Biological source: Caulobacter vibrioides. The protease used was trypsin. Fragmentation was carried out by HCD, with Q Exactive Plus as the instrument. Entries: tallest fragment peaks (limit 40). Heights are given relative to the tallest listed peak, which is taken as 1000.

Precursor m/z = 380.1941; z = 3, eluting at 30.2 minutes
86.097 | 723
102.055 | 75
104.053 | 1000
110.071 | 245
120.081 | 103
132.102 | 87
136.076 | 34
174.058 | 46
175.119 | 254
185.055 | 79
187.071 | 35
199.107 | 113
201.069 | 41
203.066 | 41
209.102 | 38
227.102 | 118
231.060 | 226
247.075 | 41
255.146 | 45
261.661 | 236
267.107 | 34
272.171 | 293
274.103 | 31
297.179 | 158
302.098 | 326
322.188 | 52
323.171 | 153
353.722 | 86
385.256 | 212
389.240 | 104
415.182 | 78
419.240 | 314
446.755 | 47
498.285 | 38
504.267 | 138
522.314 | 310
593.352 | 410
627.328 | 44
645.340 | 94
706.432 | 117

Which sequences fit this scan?
MDDALAHLPR [confident, 99%]

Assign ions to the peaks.
86.097 -> Imm-L/I; 104.053 -> Imm-M; 110.071 -> Imm-H; 175.119 -> y1; 187.071 -> int(DA); 203.066 -> int(DD-CO); 209.102 -> int(AH); 231.060 -> int(DD); 247.075 -> b2; 255.146 -> y2-NH3; 261.661 -> y4²⁺; 272.171 -> y2; 297.179 -> y5²⁺; 302.098 -> int(DDA); 322.188 -> int(LAH); 353.722 -> y6²⁺; 385.256 -> y3; 389.240 -> y7²⁺; 415.182 -> int(DDAL); 419.240 -> int(AHLP); 446.755 -> y8²⁺; 504.267 -> y9²⁺; 522.314 -> y4; 593.352 -> y5; 706.432 -> y6

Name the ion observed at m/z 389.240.
m/z: 389.240 | Ion: y7²⁺ | Description: the last 7 residues (ALAHLPR), charge 2+

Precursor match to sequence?
Theory gives m/z 380.1940; the error is then +0.3 ppm.